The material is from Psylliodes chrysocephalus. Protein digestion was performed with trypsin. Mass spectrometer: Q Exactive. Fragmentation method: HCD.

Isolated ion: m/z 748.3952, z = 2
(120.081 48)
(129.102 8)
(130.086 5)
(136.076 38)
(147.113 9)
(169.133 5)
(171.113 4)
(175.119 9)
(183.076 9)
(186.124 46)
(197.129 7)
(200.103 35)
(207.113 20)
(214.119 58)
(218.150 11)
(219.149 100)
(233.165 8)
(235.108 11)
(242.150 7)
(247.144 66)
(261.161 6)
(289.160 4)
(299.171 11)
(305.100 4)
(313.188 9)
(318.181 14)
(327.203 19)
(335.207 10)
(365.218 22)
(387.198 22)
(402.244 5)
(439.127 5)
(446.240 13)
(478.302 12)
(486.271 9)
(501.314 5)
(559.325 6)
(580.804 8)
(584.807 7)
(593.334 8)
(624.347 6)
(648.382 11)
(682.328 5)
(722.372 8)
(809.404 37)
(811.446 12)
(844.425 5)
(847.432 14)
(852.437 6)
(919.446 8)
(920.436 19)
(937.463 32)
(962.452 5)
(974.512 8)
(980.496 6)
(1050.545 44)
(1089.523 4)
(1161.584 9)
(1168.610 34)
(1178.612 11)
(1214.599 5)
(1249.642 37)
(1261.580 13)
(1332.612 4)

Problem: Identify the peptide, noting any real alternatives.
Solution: FVAQLQSEDIFAK
P(correct): 99%

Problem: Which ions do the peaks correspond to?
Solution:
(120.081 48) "imm. F"
(129.102 8) "y_1-H2O"
(130.086 5) "y_1-NH3"
(136.076 38) "?"
(147.113 9) "y_1"
(169.133 5) "?"
(171.113 4) "int VA"
(175.119 9) "?"
(183.076 9) "?"
(186.124 46) "?"
(197.129 7) "?"
(200.103 35) "int AQ"
(207.113 20) "?"
(214.119 58) "?"
(218.150 11) "y_2"
(219.149 100) "a_2"
(233.165 8) "int IF-CO"
(235.108 11) "?"
(242.150 7) "int QL"
(247.144 66) "b_2"
(261.161 6) "int IF"
(289.160 4) "?"
(299.171 11) "int VAQ"
(305.100 4) "?"
(313.188 9) "int AQL"
(318.181 14) "b_3"
(327.203 19) "?"
(335.207 10) "?"
(365.218 22) "y_3"
(387.198 22) "?"
(402.244 5) "?"
(439.127 5) "?"
(446.240 13) "b_4"
(478.302 12) "y_4"
(486.271 9) "?"
(501.314 5) "?"
(559.325 6) "b_5"
(580.804 8) "y_10-H2O++"
(584.807 7) "?"
(593.334 8) "y_5"
(624.347 6) "?"
(648.382 11) "?"
(682.328 5) "?"
(722.372 8) "y_6"
(809.404 37) "y_7"
(811.446 12) "?"
(844.425 5) "?"
(847.432 14) "?"
(852.437 6) "?"
(919.446 8) "y_8-H2O"
(920.436 19) "y_8-NH3"
(937.463 32) "y_8"
(962.452 5) "?"
(974.512 8) "?"
(980.496 6) "?"
(1050.545 44) "y_9"
(1089.523 4) "?"
(1161.584 9) "y_10-NH3"
(1168.610 34) "?"
(1178.612 11) "y_10"
(1214.599 5) "?"
(1249.642 37) "y_11"
(1261.580 13) "?"
(1332.612 4) "?"
Probable second peptide in the scan: YAGDDYYFVINR (2+), giving y_1 175.12, b_2 235.11, y_2 289.16, y_3 402.24, y_4 501.31, y_5 648.38, y_6 811.45, y_7 974.51, y_10 1261.58